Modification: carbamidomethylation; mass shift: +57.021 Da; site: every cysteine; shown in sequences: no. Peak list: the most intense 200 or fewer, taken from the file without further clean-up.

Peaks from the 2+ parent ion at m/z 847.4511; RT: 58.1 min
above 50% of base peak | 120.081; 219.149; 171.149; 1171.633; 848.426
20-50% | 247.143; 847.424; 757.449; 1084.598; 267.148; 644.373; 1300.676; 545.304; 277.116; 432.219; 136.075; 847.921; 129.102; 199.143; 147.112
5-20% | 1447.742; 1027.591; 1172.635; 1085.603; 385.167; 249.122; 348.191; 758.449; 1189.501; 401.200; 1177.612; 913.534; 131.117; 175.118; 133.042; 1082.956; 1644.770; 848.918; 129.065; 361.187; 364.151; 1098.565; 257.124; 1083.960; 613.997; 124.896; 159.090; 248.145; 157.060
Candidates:
1) FVFESGNGVIVLAEGR (confident, 99%)
Mods: none
Molecular formula: C77H120N20O23
Mass error: +2.4 ppm
Explained intensity: 55%
Bonds covered: 12 of 15
Protein match: Adenosylhomocysteinase (CAUS1442_LOCUS9554, A0A6T6GTJ7)
Location: 374-389
Ion assignments: 120.081 = immonium F | 175.118 = y1 | 219.149 = a2 | 247.143 = b2 | 248.145 = b2 iso1 | 249.122 = int FE-CO | 277.116 = int FE | 361.187 = y3 | 364.151 = int FES | 432.219 = y4 | 545.304 = y5 | 644.373 = y6 | 757.449 = y7 | 758.449 = y7 iso1 | 913.534 = y9 | 1027.591 = y10 | 1084.598 = y11 | 1085.603 = y11 iso1 | 1171.633 = y12 | 1172.635 = y12 iso1 | 1300.676 = y13 | 1447.742 = y14

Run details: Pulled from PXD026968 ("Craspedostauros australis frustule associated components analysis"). organism=Craspedostauros australis. Sample conditions: material: frustule (cell wall) extract. The peptides come from proteins digested with trypsin. These spectra were measured on Q Exactive HF.